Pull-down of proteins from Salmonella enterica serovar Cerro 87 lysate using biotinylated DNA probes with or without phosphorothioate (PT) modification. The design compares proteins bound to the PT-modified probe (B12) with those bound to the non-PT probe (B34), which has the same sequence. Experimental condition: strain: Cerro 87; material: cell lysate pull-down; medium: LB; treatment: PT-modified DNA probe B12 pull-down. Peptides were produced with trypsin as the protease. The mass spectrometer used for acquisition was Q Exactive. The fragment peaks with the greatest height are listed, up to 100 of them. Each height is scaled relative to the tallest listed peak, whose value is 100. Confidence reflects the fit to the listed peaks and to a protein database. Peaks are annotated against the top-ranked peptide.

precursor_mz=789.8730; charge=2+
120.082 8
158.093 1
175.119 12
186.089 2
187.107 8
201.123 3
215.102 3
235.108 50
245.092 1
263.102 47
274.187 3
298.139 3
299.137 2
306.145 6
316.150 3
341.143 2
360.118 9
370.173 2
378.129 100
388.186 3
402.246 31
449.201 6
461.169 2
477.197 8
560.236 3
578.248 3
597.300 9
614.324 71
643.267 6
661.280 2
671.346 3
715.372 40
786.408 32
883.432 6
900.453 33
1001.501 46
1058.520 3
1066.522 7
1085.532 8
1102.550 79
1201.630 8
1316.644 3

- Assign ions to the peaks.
  imm(F) at 120.082, y1-NH3 at 158.093, y1 at 175.119, int NA at 186.089, int DV-CO at 187.107, int VT at 201.123, int DV at 215.102, a2 at 235.108, b2-H2O at 245.092, b2 at 263.102, y2 at 274.187, int DVT-H2O at 298.139, int DVT at 316.150, int PDQ at 341.143, b3-H2O at 360.118, b3 at 378.129, int TTNA at 388.186, y3 at 402.246, a4 at 449.201, b4 at 477.197, b5-H2O at 560.236, b5 at 578.248, y5-NH3 at 597.300, y5 at 614.324, b6-H2O at 661.280, y6 at 715.372, y7 at 786.408, y8-NH3 at 883.432, y8 at 900.453, y9 at 1001.501, y10 at 1102.550, y12 at 1316.644

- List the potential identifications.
    DFDVTTNATPDQVR (prob. 99%)

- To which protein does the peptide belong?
  Poly(A) polymerase I (pcnB, Q8ZRQ8, Salmonella typhimurium), residues 80 to 93; it is shared, with other genes numbering 2.

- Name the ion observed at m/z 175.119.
  Peak m/z 175.119 -> y1: the last residue (R), charge 1+.

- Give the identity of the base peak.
  m/z 378.129 represents b3, namely the first 3 residues (DFD), charge 1+.